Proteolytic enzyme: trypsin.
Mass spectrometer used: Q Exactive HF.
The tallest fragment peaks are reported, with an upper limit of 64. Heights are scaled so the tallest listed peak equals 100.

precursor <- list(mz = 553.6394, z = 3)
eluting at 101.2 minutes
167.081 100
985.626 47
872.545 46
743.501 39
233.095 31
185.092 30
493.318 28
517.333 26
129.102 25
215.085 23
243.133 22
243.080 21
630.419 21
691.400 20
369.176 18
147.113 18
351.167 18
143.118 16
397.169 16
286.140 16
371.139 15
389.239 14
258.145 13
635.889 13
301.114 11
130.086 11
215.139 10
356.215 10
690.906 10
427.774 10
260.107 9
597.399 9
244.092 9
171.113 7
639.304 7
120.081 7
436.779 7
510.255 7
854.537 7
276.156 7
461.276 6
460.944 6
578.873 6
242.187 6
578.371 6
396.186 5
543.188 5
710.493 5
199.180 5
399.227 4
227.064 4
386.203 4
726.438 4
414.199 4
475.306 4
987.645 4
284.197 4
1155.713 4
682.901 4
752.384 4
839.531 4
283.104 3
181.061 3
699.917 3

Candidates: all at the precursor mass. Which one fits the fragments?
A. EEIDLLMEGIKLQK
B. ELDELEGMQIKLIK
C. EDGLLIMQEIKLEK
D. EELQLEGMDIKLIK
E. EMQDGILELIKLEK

Candidate E, EMQDGILELIKLEK.

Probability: 0.99
Assigned peaks:
129.102 → y1-H2O
130.086 → y1-NH3
143.118 → int(GI-CO)
147.113 → y1
171.113 → int(GI)
215.139 → int(LE-CO)
233.095 → a2
242.187 → int(IK)
243.080 → b2-H2O
243.133 → int(LE)
244.092 → int(QD)
258.145 → y2-H2O
260.107 → int(MQ)
276.156 → y2
284.197 → int(GIL)
286.140 → int(DGI)
301.114 → int(QDG)
371.139 → b3-H2O
389.239 → y3
399.227 → int(DGIL)
414.199 → int(QDGI)
427.774 → y7-H2O++
436.779 → y7++
493.318 → y8++
517.333 → y4
543.188 → b5-H2O
578.371 → y10++
578.873 → y10++ iso1
630.419 → y5
635.889 → y11++
690.906 → y12-H2O++
691.400 → y12-NH3++
699.917 → y12++
743.501 → y6
854.537 → y7-H2O
872.545 → y7
985.626 → y8